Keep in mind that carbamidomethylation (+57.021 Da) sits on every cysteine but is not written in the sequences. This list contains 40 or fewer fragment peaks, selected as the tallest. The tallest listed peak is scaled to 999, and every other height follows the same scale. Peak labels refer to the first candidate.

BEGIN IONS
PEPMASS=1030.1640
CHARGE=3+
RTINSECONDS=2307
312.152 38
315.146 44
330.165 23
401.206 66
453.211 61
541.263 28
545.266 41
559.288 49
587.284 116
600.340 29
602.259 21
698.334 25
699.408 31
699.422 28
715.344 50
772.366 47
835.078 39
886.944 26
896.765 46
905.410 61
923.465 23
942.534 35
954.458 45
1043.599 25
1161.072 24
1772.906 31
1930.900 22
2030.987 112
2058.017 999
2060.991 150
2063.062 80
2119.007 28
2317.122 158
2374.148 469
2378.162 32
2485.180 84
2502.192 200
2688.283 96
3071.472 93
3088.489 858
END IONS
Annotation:
| m/z | ion |
|---|---|
| 905.410 | y(8) |
| 453.211 | y(8)++ |
| 545.266 | y(10)++ |
| 1772.906 | y(19) |
| 886.944 | y(19)++ |
| 2119.007 | y(23) |
| 2317.122 | y(25) |
| 2374.148 | y(26) |
| 2502.192 | y(27) |
| 2688.283 | y(28) |
| 330.165 | b(3) |
| 401.206 | b(4) |
| 587.284 | b(5) |
| 715.344 | b(6) |
| 772.366 | b(7) |
| 2485.180 | y(27)-NH3 |
| 312.152 | b(3)-H2O |
| 559.288 | a(5) |
| 3088.489 | precursor |
Best candidate: IDTAWQGPTSGMAGAAAGVGTVALSGEGEDRR
ID confidence: 90%
Molecular formula: C128H206N40O47S
Monoisotopic mass: 3087.4680 Da
Precursor error: +0.7 ppm
Taxon: Caulobacter vibrioides
Order taken from the database: I1-T3, P8-T9, S10-A13, G14-V22, A23-L24, S25-R32

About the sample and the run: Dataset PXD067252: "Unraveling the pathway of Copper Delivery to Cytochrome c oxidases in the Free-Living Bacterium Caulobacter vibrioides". The origin of the sample is Caulobacter vibrioides NA1000. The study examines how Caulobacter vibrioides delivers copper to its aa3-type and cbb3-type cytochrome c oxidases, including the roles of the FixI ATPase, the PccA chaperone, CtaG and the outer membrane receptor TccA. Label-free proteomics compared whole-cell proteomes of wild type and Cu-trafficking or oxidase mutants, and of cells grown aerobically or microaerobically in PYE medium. Sample conditions: strain: NA1000; material: whole cells. enzyme=trypsin. Data acquired on timsTOF Pro.